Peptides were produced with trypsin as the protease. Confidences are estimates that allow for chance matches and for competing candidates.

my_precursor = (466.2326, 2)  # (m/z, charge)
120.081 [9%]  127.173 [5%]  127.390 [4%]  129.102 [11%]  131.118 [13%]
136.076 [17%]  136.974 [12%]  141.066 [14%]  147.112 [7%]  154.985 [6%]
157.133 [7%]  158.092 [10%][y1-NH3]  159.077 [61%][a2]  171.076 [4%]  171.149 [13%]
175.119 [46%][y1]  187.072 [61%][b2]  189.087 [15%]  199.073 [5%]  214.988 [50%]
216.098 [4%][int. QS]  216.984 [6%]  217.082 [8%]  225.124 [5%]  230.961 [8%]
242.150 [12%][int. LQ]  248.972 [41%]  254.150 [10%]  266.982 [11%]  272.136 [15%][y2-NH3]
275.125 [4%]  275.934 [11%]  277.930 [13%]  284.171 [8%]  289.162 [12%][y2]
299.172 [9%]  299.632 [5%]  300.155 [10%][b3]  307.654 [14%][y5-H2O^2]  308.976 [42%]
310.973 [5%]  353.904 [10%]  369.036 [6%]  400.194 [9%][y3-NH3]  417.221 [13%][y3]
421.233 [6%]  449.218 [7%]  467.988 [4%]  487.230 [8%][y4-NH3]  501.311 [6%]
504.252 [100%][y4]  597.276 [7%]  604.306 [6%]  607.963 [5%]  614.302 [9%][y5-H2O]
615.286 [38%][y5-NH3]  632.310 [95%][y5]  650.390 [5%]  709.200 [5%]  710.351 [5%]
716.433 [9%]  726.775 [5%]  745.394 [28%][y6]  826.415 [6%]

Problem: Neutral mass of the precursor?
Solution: It comes to 930.451 Da, via (m/z − 1.00728) × 2.

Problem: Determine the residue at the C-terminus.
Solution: Arginine, R.

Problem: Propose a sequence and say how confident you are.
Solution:
- DALQSQNR: 99%

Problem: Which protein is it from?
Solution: Myosin (PTSG_04749, F2U9L1, Salpingoeca rosetta), residues 1067 to 1074.

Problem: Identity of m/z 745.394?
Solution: The signal at m/z 745.394 corresponds to y6, namely the last 6 residues (LQSQNR), charge 1+.

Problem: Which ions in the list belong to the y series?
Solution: y1, y2, y3, y4, y5 and y6.